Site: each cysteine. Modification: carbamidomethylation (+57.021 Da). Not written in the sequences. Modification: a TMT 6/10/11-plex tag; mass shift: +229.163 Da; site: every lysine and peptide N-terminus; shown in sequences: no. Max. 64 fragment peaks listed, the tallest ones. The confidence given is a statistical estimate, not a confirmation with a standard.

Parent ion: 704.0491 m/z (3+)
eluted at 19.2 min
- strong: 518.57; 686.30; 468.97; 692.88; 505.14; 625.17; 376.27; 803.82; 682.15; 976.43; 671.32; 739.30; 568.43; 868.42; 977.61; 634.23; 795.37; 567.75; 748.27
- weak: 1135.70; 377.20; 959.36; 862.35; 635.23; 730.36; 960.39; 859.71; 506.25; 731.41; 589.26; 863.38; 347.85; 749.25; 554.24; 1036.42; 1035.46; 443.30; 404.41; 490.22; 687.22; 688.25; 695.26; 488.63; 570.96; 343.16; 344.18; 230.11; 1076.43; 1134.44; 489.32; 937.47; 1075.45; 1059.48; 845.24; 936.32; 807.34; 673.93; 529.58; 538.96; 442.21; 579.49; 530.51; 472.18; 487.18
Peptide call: HQQALEVVNNNEEK
Posterior probability: 0.99
Modifications: only the fixed ones | Chemical formula: C84[13C]8H150N24[15N]2O30 | Calculated monoisotopic mass: 2109.1220 Da | Precursor mass error: +1.6 ppm | Matched intensity: 58% | Cleavages seen: 10 of 13 | Taxon: Homo sapiens | Observed mass: 2109.125 Da | Order taken from the database: H1-A4
Peak identities:
347.85	b4 2+
376.27	y1
404.41	b5 2+
468.97	b6 2+
487.18	y2-H2O
488.63	y6 2+
505.14	y2
506.25	y2 isotope
518.57	b7 2+
567.75	b8 2+
625.17	b9 2+
634.23	y3
682.15	b10 2+
739.30	b11 2+
748.27	y4
749.25	y4 isotope
803.82	b12 2+
807.34	b5
845.24	y5-NH3
862.35	y5
868.42	b13 2+
936.32	b6
959.36	y6-NH3
976.43	y6
977.61	y6 isotope
1035.46	b7
1075.45	y7
1134.44	b8

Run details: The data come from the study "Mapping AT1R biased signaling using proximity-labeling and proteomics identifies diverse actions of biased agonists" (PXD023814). The sample was prepared from Homo sapiens. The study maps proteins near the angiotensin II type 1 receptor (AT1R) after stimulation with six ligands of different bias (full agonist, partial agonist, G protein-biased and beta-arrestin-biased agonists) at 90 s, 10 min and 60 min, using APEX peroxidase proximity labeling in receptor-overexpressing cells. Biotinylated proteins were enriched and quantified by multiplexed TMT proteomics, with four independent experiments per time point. Digestion enzyme: trypsin. Dissociation method: CID. Expect fragment mass errors of up to 0.5 m/z.